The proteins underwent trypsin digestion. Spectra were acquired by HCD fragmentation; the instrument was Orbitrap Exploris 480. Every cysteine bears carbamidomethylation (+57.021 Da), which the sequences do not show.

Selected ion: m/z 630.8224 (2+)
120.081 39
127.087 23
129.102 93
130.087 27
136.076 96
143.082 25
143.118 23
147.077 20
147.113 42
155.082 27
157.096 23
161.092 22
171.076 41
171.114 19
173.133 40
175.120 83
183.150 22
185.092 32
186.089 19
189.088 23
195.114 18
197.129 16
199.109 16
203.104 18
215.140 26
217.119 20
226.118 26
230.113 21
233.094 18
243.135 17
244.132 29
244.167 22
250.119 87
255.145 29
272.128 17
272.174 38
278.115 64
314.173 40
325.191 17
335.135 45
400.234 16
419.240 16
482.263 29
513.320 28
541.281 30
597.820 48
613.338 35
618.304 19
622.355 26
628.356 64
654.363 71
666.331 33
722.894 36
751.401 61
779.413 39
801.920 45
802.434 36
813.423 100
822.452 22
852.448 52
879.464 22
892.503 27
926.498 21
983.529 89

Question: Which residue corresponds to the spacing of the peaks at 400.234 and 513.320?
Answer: Spacing 113.086 -> leucine or isoleucine (L/I), residue mass 113.084.

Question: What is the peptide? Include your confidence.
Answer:
1. NYGIGQDIQPR	almost certain, 99%

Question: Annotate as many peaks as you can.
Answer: 175.120 (y1); 272.174 (y2); 400.234 (y3); 513.320 (y4); 813.423 (y7); 926.498 (y8); 983.529 (y9); 278.115 (b2); 335.135 (b3); 255.145 (y2-NH3); 250.119 (a2); 136.076 (Y immonium)

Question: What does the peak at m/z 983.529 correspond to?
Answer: m/z 983.529 is assigned as y9, that is, the last 9 residues (GIGQDIQPR), charge 1+.